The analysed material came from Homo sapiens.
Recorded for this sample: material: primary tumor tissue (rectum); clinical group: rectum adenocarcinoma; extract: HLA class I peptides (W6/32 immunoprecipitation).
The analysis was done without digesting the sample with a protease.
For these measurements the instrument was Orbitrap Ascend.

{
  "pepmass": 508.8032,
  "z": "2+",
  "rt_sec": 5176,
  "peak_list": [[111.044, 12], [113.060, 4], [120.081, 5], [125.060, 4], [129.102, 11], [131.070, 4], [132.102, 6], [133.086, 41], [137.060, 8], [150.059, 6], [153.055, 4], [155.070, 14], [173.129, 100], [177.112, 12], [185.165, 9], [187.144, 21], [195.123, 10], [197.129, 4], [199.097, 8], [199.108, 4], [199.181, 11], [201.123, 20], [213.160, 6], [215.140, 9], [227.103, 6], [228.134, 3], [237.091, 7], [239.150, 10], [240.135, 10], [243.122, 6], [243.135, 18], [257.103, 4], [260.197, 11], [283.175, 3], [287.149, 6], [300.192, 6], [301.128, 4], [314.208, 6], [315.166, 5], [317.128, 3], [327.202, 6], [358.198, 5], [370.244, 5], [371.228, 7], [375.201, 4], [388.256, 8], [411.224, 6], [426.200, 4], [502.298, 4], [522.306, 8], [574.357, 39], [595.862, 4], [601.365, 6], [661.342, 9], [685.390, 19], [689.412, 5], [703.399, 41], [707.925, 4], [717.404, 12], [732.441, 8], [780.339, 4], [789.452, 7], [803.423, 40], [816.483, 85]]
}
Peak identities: y1 = 132.102, a2 = 173.129, b2 = 201.123, internal LE-28 = 215.140, internal VQ = 228.134, internal LE = 243.135, y2 = 260.197, b3 = 314.208, internal SVQ = 315.166, y3-18 = 370.244, y3-17 = 371.228, y3 = 388.256, y5 = 574.357, y6-18 = 685.390, y6 = 703.399, y7 = 816.483
Proposed peptide: SLLESVQKL
Probability correct: 99%
Formula: C45H81N11O15; Monoisotopic mass: 1015.5914 Da; Intensity explained: 49%; Bonds covered: 6 of 8; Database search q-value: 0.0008; Protein match: Serine/threonine-protein kinase ATR (ATR, Q13535); Position in protein: 549-557; Protein's organism: Homo sapiens; Order not fixed by the main ion series: S1-L2, S5-V6